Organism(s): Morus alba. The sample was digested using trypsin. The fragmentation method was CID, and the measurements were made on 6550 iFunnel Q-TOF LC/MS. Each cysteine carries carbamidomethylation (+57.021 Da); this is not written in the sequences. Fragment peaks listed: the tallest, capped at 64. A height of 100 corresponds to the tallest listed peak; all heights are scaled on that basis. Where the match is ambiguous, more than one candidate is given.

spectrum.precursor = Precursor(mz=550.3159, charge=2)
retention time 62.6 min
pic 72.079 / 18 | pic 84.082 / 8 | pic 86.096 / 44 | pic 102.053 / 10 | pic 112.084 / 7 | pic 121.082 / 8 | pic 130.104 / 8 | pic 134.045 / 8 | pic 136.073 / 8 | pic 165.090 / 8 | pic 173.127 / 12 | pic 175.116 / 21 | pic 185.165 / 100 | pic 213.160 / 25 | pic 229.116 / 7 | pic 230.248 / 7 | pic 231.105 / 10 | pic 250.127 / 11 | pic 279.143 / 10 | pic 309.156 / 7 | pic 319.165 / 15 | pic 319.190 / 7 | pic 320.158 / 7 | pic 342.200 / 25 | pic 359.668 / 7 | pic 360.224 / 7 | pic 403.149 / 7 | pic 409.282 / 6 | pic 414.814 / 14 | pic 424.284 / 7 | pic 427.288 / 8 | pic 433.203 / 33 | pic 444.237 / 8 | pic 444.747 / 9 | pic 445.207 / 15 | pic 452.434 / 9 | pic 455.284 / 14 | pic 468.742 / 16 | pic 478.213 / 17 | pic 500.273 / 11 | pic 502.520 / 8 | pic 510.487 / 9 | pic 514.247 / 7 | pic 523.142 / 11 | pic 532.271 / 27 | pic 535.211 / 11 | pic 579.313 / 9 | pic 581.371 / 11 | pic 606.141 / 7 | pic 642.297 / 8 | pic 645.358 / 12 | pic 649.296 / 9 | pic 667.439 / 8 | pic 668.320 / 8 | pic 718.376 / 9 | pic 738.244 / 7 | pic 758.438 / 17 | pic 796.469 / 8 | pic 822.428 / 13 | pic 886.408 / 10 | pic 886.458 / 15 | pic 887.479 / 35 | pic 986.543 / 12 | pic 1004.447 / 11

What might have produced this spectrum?
LVELLVEER, fairly confident, 90%

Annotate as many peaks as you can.
175.116 (y1+ +R), 433.203 (y3+ +EE), 532.271 (y4+ +V), 645.358 (y5+ +L), 758.438 (y6+ +L), 887.479 (y7+ +E), 444.237 (y7++), 986.543 (y8+ +V), 213.160 (b2+ +LV), 342.200 (b3+ +E), 455.284 (b4+ +L), 667.439 (b6+ +LV), 796.469 (b7+ +E), 185.165 (a2+), 427.288 (a4+), 229.116 (VE internal), 72.079 (immonium V), 86.096 (immonium L/I), 102.053 (immonium E)

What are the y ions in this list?
y1, y3, y4, y5, y6, y7 and y8.